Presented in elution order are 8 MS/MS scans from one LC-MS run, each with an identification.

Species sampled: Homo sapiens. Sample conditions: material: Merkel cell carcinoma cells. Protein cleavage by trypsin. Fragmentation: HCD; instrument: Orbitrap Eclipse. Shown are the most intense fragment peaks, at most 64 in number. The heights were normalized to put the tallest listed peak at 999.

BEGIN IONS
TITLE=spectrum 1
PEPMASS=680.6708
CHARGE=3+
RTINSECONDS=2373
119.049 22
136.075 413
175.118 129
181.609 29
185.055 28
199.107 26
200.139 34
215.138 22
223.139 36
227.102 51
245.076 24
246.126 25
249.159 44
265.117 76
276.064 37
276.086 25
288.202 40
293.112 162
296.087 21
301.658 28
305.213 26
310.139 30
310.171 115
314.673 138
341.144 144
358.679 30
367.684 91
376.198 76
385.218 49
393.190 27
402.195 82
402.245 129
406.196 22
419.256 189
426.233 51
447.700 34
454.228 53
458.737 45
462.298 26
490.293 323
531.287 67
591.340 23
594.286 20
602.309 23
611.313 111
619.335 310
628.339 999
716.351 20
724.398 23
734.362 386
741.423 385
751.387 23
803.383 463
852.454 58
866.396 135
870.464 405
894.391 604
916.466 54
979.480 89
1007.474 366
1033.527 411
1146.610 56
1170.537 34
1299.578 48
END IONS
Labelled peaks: 175.118 y1 | 288.202 y2 | 402.245 y3 | 531.287 y4 | 628.339 y5 | 314.673 y5²⁺ | 741.423 y6 | 870.464 y7 | 1033.527 y8 | 1146.610 y9 | 419.256 b1 | 490.293 b2 | 619.335 b3 | 734.362 b4 | 894.391 b5 | 1007.474 b6 | 1170.537 b7 | 1299.578 b8 | 385.218 y3-NH3 | 611.313 y5-NH3 | 724.398 y6-NH3 | 852.454 y7-H2O | 602.309 b3-NH3 | 716.351 b4-H2O | 462.298 a2 | 591.340 a3 | 866.396 a5 | 979.480 a6 | 199.107 internal PE-CO | 227.102 internal PE | 245.076 internal ED | 265.117 internal YE-CO | 276.064 internal DC(cam) | 293.112 internal YE | 341.144 internal PEN | 406.196 internal LYE | 454.228 internal LPEN | 136.075 Imm-Y | 305.213 intact tag
Peptide: (tmtpro)-NAEDC(cam)LYELPENIR, probability 0.99
Monoisotopic mass: 2038.9954 Da; Mass error: -2.4 ppm; Cleavages seen: 13 of 13; Organism: Homo sapiens

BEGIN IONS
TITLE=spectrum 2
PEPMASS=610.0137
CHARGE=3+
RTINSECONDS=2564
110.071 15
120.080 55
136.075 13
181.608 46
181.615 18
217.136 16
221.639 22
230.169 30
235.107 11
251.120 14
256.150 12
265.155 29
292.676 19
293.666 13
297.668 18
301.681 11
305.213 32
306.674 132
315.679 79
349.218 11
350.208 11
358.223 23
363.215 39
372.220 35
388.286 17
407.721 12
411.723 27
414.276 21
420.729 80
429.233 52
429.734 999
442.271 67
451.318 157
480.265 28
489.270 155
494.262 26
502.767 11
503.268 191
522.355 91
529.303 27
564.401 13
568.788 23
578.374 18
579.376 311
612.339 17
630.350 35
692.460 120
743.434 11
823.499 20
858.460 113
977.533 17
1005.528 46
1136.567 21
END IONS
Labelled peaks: 451.318 y1 | 522.355 y2 | 579.376 y3 | 692.460 y4 | 823.499 y5 | 442.271 b1 | 221.639 b1²⁺ | 529.303 b2 | 265.155 b2²⁺ | 630.350 b3 | 315.679 b3²⁺ | 743.434 b4 | 372.220 b4²⁺ | 858.460 b5 | 429.734 b5²⁺ | 1005.528 b6 | 503.268 b6²⁺ | 1136.567 b7 | 568.788 b7²⁺ | 256.150 b2-H2O²⁺ | 612.339 b3-H2O | 306.674 b3-H2O²⁺ | 363.215 b4-H2O²⁺ | 420.729 b5-H2O²⁺ | 494.262 b6-H2O²⁺ | 414.276 a1 | 977.533 a6 | 110.071 Imm-H | 120.080 Imm-F | 305.213 intact tag
Peptide: (tmtpro)-HSTLDFMLGAK(tmtpro), probability 0.99
Monoisotopic mass: 1827.0210 Da; Mass error: -0.9 ppm; Cleavages seen: 10 of 10; Organism: Homo sapiens

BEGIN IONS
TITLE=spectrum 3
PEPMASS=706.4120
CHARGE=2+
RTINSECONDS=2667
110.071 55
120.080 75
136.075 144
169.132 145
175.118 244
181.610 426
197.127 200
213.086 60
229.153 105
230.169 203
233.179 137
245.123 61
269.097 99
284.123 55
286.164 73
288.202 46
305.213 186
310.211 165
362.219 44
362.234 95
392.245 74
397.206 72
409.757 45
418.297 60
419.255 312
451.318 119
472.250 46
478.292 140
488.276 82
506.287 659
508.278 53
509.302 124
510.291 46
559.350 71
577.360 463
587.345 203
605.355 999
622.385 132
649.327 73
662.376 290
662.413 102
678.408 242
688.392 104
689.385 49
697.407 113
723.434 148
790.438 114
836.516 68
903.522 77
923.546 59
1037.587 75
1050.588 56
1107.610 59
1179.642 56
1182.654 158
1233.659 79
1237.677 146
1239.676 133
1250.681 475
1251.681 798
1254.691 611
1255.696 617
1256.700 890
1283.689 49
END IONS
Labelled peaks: 175.118 y1 | 689.385 y6 | 790.438 y7 | 903.522 y8 | 1050.588 y9 | 362.234 b1 | 509.302 b2 | 622.385 b3 | 723.434 b4 | 836.516 b5 | 923.546 b6 | 1037.587 b7 | 245.123 y2-NH3 | 472.250 y4-NH3 | 697.407 precursor-H2O²⁺ | 120.080 Imm-F | 305.213 intact tag
Peptide: (tmtpro)-GFITLSNLSR, probability 0.90
Monoisotopic mass: 1410.8156 Da; Mass error: -4.3 ppm; Cleavages seen: 8 of 9; Organism: Homo sapiens

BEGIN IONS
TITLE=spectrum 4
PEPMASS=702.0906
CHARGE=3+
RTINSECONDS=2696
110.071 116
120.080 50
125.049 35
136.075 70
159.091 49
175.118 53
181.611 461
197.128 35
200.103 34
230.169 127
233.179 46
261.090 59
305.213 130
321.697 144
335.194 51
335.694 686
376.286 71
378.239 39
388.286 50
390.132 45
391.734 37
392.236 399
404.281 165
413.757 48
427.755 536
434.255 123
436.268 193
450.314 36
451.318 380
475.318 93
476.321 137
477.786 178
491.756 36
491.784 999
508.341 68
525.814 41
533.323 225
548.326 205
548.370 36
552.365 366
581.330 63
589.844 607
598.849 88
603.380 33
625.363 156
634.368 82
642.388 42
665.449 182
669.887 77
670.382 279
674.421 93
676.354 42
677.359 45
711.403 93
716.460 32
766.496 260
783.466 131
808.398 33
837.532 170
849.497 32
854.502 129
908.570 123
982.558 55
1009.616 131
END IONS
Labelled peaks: 451.318 y1 | 552.365 y2 | 665.449 y3 | 766.496 y4 | 837.532 y5 | 908.570 y6 | 1009.616 y7 | 434.255 b1 | 533.323 b2 | 670.382 b3 | 335.694 b3²⁺ | 783.466 b4 | 392.236 b4²⁺ | 854.502 b5 | 427.755 b5²⁺ | 982.558 b6 | 491.784 b6²⁺ | 548.326 b7²⁺ | 598.849 b8²⁺ | 634.368 b9²⁺ | 669.887 b10²⁺ | 589.844 b8-H2O²⁺ | 625.363 b9-H2O²⁺ | 711.403 b11-H2O²⁺ | 642.388 a3 | 200.103 internal AQ | 110.071 Imm-H | 305.213 intact tag
Peptide: (tmtpro)-EVHLAQLTAATLTK(tmtpro), probability 0.99
Monoisotopic mass: 2103.2549 Da; Mass error: -2.3 ppm; Cleavages seen: 13 of 13; Organism: Homo sapiens

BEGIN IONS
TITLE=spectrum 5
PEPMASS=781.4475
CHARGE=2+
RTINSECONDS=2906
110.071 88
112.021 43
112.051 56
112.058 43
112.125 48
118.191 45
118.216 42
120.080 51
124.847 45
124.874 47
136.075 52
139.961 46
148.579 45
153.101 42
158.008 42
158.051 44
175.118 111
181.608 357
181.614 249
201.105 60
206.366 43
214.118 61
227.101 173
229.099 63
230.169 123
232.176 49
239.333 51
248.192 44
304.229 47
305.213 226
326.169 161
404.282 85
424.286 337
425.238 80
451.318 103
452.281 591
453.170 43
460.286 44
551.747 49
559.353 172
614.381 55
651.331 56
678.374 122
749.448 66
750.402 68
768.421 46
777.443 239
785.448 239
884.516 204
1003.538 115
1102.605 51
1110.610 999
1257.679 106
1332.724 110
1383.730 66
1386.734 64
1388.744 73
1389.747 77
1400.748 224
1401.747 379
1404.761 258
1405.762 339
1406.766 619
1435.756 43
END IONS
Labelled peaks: 175.118 y1 | 460.286 y4 | 559.353 y5 | 785.448 y7 | 884.516 y8 | 1110.610 y10 | 452.281 b1 | 678.374 b3 | 777.443 b4 | 1003.538 b6 | 1102.605 b7 | 768.421 y7-NH3 | 424.286 a1 | 749.448 a4 | 326.169 internal PEV | 425.238 internal VPEV | 651.331 internal PEVPEV | 120.080 Imm-F | 305.213 intact tag
Peptide: (tmtpro)-FPEVPEVVVSR, probability 0.99
Monoisotopic mass: 1560.8836 Da; Mass error: -2.0 ppm; Cleavages seen: 6 of 10; Organism: Homo sapiens

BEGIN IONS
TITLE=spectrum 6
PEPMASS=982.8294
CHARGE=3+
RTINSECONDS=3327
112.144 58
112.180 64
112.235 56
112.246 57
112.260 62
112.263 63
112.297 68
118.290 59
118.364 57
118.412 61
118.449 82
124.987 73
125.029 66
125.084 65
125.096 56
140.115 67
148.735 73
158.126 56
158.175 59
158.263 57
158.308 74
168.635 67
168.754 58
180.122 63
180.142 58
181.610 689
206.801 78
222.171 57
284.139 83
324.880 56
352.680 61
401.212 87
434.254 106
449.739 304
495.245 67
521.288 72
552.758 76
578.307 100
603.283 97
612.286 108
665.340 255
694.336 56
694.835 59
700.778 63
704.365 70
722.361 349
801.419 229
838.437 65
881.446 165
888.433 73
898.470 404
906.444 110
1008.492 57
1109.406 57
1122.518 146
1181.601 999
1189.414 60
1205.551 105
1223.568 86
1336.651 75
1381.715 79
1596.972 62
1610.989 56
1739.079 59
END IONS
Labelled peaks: 704.365 y7 | 801.419 y8 | 401.212 y8²⁺ | 898.470 y9 | 449.739 y9²⁺ | 1181.601 y11 | 1381.715 y13 | 434.254 b1 | 521.288 b2 | 578.307 b3 | 665.340 b4 | 722.361 b5 | 906.444 b7 | 1122.518 b9 | 1223.568 b10 | 1336.651 b11 | 881.446 y9-NH3 | 888.433 b7-H2O | 1205.551 b10-H2O | 284.139 internal PW
Peptide: (tmtpro)-ESGSGPSTDTLSAASLPWPPGSSQLGR, probability 0.99
Monoisotopic mass: 2945.4691 Da; Mass error: -0.9 ppm; Cleavages seen: 14 of 26; Organism: Homo sapiens

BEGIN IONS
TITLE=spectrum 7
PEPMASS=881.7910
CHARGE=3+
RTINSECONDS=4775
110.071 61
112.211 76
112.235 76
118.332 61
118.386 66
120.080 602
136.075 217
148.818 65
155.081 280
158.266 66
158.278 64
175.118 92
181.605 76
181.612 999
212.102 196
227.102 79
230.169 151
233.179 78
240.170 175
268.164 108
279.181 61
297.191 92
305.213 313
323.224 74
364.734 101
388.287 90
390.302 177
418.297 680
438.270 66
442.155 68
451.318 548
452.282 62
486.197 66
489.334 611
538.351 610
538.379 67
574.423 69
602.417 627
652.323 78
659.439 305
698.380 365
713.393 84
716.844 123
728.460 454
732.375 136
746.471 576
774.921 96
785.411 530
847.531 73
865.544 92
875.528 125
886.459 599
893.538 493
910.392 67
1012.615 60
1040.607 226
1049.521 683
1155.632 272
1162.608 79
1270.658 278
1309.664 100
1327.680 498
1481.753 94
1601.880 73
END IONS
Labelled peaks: 451.318 y1 | 538.351 y2 | 698.380 y3 | 785.411 y4 | 886.459 y5 | 1049.521 y6 | 1162.608 y7 | 418.297 b1 | 489.334 b2 | 602.417 b3 | 659.439 b4 | 746.471 b5 | 893.538 b6 | 1040.607 b7 | 1155.632 b8 | 1270.658 b9 | 1327.680 b10 | 1481.753 b12 | 728.460 b5-H2O | 875.528 b6-H2O | 1309.664 b10-H2O | 390.302 a1 | 574.423 a3 | 865.544 a6 | 1012.615 a7 | 155.081 internal GP | 212.102 internal GPG | 268.164 internal PGI | 120.080 Imm-F | 136.075 Imm-Y | 305.213 intact tag
Peptide: (tmtpro)-LALGSFFDDGPGIYTSC(cam)SK(tmtpro), probability 0.99
Monoisotopic mass: 2642.3547 Da; Mass error: -1.3 ppm; Cleavages seen: 17 of 18

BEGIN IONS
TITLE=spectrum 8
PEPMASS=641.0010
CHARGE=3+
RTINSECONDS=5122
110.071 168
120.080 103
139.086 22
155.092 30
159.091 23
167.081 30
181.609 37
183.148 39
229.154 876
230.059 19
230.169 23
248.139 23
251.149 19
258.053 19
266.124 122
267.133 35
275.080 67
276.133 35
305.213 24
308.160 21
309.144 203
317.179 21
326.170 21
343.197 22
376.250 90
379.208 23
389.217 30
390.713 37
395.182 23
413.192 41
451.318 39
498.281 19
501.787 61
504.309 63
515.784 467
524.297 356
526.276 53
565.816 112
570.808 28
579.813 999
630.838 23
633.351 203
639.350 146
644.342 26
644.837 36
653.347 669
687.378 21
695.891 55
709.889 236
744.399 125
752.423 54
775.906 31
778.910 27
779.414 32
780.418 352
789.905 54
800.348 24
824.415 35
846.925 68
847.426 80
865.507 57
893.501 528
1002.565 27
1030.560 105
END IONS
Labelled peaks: 229.154 y2 | 343.197 y3 | 376.250 b1 | 504.309 b2 | 633.351 b3 | 780.418 b4 | 893.501 b5 | 1030.560 b6 | 515.784 b6²⁺ | 579.813 b7²⁺ | 653.347 b8²⁺ | 709.889 b9²⁺ | 789.905 b10²⁺ | 846.925 b11²⁺ | 326.170 y3-NH3 | 570.808 b7-H2O²⁺ | 644.342 b8-H2O²⁺ | 752.423 a4 | 865.507 a5 | 1002.565 a6 | 248.139 internal QF-CO | 251.149 internal IH | 266.124 internal HQ | 275.080 internal C(cam)N | 276.133 internal QF | 379.208 internal IHQ | 389.217 internal QFL | 413.192 internal HQF | 526.276 internal FIHQ | 110.071 Imm-H | 120.080 Imm-F | 305.213 intact tag | 847.426 b11²⁺+i
Peptide: (tmtpro)-AQEFIHQFLC(cam)NPL, probability 0.99
Monoisotopic mass: 1919.9888 Da; Mass error: -4.0 ppm; Cleavages seen: 11 of 12; Organism: Homo sapiens